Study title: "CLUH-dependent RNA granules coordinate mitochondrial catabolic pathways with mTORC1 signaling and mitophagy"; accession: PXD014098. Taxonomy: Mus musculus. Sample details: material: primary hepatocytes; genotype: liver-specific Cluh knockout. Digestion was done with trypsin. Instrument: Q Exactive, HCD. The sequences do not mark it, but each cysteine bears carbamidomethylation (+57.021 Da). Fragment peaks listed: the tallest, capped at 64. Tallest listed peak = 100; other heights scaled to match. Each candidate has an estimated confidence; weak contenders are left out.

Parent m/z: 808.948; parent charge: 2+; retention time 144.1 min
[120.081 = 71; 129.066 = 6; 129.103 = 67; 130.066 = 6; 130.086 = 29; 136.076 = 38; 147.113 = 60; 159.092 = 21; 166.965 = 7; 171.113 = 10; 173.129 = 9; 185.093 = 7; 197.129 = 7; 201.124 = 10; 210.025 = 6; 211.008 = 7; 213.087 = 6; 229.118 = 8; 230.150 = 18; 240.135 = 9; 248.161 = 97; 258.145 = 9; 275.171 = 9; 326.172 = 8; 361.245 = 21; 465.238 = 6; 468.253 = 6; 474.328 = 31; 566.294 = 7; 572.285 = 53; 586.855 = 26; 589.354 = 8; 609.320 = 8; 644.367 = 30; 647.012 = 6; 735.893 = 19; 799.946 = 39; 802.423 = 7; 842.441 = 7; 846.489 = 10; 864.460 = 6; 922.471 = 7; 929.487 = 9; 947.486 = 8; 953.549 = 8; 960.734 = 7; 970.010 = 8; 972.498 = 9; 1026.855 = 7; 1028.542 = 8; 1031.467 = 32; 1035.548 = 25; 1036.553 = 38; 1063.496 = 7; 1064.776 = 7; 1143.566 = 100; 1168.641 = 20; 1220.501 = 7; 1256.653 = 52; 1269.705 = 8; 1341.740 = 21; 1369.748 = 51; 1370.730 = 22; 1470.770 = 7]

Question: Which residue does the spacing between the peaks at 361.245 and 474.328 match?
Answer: The separation is 113.083, consistent with leucine or isoleucine (L/I) at residue mass 113.084.

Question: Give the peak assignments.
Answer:
129.10: y1-H2O
130.09: y1-NH3
147.11: y1
171.11: int VA
173.13: a2
201.12: b2
229.12: int DL
230.15: y2-H2O
240.14: int ASV-H2O
248.16: y2
258.15: int ASV
361.25: y3
465.24: b9^2
474.33: y4
572.29: b11^2
586.86: y11^2
589.35: y5
644.37: y12^2
735.89: b14^2
799.95: p-H2O^2
842.44: b8
846.49: y8
1028.54: b10
1143.57: b11
1256.65: b12
1269.71: y12-H2O
1341.74: a13
1369.75: b13
1470.77: b14

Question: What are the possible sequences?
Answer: SLEDRVAASVDLITK
Assignment confidence: 99%

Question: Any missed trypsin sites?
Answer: 1 found, after R5.

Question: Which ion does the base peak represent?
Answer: It is b11 at m/z 1143.566: the first 11 residues (SLEDRVAASVD), charge 1+.